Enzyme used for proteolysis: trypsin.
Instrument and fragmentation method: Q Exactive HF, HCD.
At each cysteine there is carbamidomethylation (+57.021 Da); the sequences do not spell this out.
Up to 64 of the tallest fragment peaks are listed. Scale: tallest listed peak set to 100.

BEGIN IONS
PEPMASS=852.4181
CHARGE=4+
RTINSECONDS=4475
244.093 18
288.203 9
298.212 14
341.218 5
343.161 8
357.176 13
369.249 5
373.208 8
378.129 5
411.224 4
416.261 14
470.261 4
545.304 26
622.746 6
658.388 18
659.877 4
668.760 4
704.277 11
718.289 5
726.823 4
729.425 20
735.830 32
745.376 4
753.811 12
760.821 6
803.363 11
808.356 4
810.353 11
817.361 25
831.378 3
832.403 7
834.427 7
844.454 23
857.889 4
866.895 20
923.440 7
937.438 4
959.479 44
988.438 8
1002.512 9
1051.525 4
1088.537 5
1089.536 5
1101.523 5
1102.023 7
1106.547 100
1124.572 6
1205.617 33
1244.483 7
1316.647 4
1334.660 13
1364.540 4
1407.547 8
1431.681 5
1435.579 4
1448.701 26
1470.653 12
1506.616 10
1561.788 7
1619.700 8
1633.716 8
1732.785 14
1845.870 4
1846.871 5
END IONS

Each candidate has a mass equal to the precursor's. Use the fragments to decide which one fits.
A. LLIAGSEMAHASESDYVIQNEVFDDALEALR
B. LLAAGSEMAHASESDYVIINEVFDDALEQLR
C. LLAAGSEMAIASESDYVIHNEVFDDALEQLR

It's B: LLAAGSEMAHASESDYVIINEVFDDALEQLR. The number of matched b and y ions is 1 for A, 24 for B and 15 for C.

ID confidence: 99%
Fragment ions:
- 244.093: int NE
- 288.203: y(2)
- 298.212: b(3)
- 341.218: int IIN
- 343.161: int NEV
- 357.176: int INE
- 369.249: b(4)
- 378.129: int FDD
- 416.261: y(3)
- 470.261: int IINE
- 545.304: y(4)
- 658.388: y(5)
- 726.823: b(15)-H2O++
- 729.425: y(6)
- 735.830: b(15)++
- 808.356: b(16)-H2O++
- 817.361: b(16)++
- 844.454: y(7)
- 857.889: b(17)-H2O++
- 866.895: b(17)++
- 923.440: b(18)++
- 959.479: y(8)
- 1088.537: y(9)-H2O
- 1089.536: y(9)-H2O isotope
- 1101.523: b(21)++
- 1102.023: b(21)++ isotope
- 1106.547: y(9)
- 1205.617: y(10)
- 1316.647: y(11)-H2O
- 1334.660: y(11)
- 1431.681: b(27)++
- 1448.701: y(12)
- 1470.653: b(15)
- 1561.788: y(13)
- 1633.716: b(16)
- 1732.785: b(17)
- 1845.870: b(18)
- 1846.871: b(18) isotope